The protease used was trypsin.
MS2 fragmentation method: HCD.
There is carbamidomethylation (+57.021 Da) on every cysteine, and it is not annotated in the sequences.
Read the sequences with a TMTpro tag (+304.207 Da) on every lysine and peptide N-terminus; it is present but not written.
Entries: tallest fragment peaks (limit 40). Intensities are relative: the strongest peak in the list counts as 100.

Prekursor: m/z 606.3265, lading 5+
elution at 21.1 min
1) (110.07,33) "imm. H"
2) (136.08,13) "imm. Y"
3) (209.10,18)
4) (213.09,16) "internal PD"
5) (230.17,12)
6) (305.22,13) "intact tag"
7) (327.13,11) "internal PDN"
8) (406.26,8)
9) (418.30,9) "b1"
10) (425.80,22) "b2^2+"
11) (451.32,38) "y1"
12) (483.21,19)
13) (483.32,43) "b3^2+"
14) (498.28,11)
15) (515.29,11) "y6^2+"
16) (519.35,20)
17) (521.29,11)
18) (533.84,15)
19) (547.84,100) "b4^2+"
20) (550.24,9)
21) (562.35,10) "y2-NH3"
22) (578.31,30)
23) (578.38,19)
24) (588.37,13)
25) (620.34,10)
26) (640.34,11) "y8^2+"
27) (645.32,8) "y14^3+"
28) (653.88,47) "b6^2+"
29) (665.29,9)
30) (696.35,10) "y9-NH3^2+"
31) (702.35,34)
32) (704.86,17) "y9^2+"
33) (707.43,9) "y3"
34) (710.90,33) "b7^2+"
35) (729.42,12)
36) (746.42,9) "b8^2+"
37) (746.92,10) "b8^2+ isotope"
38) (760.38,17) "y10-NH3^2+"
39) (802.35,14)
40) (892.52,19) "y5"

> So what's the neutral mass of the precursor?
3026.596 Da, which is the difference m/z − 1.00728 multiplied by 5.

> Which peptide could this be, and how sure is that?
1) IKDEPDNAQEYSHGQQQK 0.99

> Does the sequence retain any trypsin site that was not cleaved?
1 (after K2).